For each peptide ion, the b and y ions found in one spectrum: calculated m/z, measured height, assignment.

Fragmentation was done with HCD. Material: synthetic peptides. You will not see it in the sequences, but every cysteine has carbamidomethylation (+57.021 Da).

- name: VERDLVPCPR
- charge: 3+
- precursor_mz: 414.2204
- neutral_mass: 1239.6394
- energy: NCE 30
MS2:
175.119 [4.05] y1
229.118 [1.37] b2
250.627 [4.72] b4²⁺
265.131 [21.90] y4²⁺
272.172 [13.59] y2
307.169 [1.58] b5²⁺
385.219 [2.20] b3
405.229 [0.17] b7²⁺
432.202 [10.36] y3
500.246 [26.78] b4
506.771 [0.71] y8²⁺
529.255 [100.00] y4
571.293 [2.19] y9²⁺
613.330 [52.59] b5
628.324 [0.30] y5
712.399 [9.94] b6

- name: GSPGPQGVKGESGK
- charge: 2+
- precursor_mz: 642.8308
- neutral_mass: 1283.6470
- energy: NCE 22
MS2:
145.061 [0.39] b2
204.134 [0.48] y2
291.166 [3.79] y3
299.135 [0.71] b4
477.230 [2.23] y5
493.767 [3.81] y10²⁺
570.804 [100.00] y12²⁺
605.325 [0.86] y6
614.320 [0.77] y13²⁺
680.336 [0.79] b8
761.415 [1.63] y8
986.527 [1.58] y10
994.495 [2.72] b11
1043.548 [1.64] y11

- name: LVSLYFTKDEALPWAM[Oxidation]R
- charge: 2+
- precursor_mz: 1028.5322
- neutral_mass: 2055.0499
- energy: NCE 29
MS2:
175.119 [15.17] y1
213.160 [19.86] b2
300.192 [36.13] b3
322.154 [8.28] y2
393.191 [6.81] y3
413.276 [14.07] b4
576.339 [12.55] b5
579.271 [4.94] y4
667.332 [7.87] y11²⁺
676.324 [100.00] y5
723.408 [8.09] b6
740.866 [10.50] y12²⁺
789.408 [20.90] y6
822.398 [17.60] y13²⁺
824.455 [8.05] b7
860.445 [18.07] y7
878.940 [12.16] y14²⁺
922.456 [36.79] y15²⁺
952.550 [7.15] b8
971.990 [8.58] y16²⁺
989.487 [25.88] y8
1067.577 [13.59] b9
1104.514 [40.72] y9
1196.620 [14.01] b10
1232.609 [30.20] y10
1267.657 [15.06] b11
1333.657 [46.12] y11
1380.741 [27.91] b12
1480.725 [42.72] y12
1643.789 [18.03] y13

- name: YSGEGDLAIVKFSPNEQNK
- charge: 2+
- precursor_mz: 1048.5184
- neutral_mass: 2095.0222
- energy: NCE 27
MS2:
261.156 [16.61] y2
437.167 [11.47] b4
518.257 [11.01] y4
609.215 [25.22] b6
722.299 [22.74] b7
729.353 [53.52] y6
744.414 [25.29] y13²⁺
793.336 [23.12] b8
816.385 [66.46] y7
830.439 [38.09] y15²⁺
906.420 [23.75] b9
923.471 [46.14] y17²⁺
963.453 [53.12] y8
966.987 [22.36] y18²⁺
1005.489 [25.49] b10
1091.548 [98.83] y9
1190.616 [100.00] y10
1280.652 [37.08] b12
1303.700 [67.82] y11
1367.684 [27.20] b13
1374.738 [55.91] y12
1487.822 [19.82] y13

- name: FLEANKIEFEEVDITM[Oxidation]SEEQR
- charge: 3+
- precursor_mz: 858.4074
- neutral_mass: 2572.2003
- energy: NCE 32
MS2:
175.119 [29.98] y1
261.160 [58.35] b2
303.178 [33.18] y2
390.202 [13.45] b3
432.220 [26.95] y3
461.239 [8.99] b4
546.790 [8.52] b9²⁺
561.263 [12.82] y4
611.311 [7.26] b10²⁺
648.295 [92.38] y5
703.377 [20.12] b6
795.330 [51.46] y6
816.461 [30.05] b7
896.378 [100.00] y7
1009.462 [28.20] y8
1092.572 [26.83] b9
1124.489 [67.53] y9
1221.615 [11.88] b10
1223.557 [17.03] y10
1350.658 [28.27] b11

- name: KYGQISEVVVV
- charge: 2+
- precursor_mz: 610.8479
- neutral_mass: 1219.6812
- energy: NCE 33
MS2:
118.086 [43.90] y1
217.155 [100.00] y2
316.223 [2.37] y3
403.706 [8.49] b7²⁺
453.240 [9.64] b8²⁺
477.246 [8.22] b4
502.774 [2.89] b9²⁺
590.330 [16.99] b5
677.362 [4.95] b6
806.404 [49.93] b7
905.473 [84.72] b8
1004.541 [77.98] b9
1103.609 [9.67] b10

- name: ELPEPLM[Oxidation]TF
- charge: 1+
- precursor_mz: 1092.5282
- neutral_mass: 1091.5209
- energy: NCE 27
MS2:
414.169 [8.81] y3
624.306 [100.00] y5
850.401 [87.01] y7
927.449 [6.77] b8